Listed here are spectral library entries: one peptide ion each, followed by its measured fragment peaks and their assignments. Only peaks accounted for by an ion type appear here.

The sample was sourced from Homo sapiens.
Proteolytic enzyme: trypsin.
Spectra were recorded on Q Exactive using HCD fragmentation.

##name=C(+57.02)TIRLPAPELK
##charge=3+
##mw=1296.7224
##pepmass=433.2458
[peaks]
129.102:41% <y1-18>
130.087:17% <y1-17>
147.113:28% <y1>
243.651:6% <y4^2>
266.150:12% <internal-PAP>
327.694:35% <y6^2>
340.187:29% <internal-PEL>
389.240:6% <y3>
486.293:100% <y4>
503.274:6% <a4>
508.279:11% <internal-PAPEL>
531.268:76% <b4>
557.329:24% <y5>
644.351:12% <b5>
654.383:60% <y6>
END
Chance of being right: 0.95

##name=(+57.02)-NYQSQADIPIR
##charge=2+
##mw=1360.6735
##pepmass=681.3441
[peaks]
101.072:27% <Q immonium>
136.076:59% <Y immonium>
144.077:33% <a1>
172.072:38% <b1>
175.119:40% <y1>
211.145:7% <internal-IP>
216.099:8% <internal-QS>
292.130:9% <internal-YQ>
307.140:100% <a2>
318.109:12% <b2-17>
335.135:49% <b2>
368.229:16% <y3-17>
385.256:82% <y3>
446.170:16% <b3-17>
463.196:9% <b3>
498.341:73% <y4>
505.278:6% <y9-18^2>
613.368:18% <y5>
684.405:30% <y6>
795.437:6% <y7-17>
812.461:24% <y7>
899.494:89% <y8>
1009.544:8% <y9-18>
1010.531:27% <y9-17>
1027.556:75% <y9>
END
Chance of being right: 0.85